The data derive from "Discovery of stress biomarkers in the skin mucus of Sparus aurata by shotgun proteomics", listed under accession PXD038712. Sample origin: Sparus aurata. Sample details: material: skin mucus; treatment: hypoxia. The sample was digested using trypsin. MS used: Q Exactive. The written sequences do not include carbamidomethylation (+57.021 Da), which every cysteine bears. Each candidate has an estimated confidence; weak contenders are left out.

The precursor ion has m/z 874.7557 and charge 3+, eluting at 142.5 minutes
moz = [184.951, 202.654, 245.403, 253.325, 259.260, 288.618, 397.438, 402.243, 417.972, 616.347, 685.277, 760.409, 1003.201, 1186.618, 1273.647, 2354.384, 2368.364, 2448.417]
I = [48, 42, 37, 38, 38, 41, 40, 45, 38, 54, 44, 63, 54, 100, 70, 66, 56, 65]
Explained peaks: 402.243 y3 +LNR, 760.409 y6 +MNI, 1186.618 y10, 1273.647 y11 +S, 616.347 b5
Candidates:
1) VFQQLAGDDM[+15.9949]EVSPSELMNILNR (prob. 0.60)
Measured neutral mass: 2621.245 Da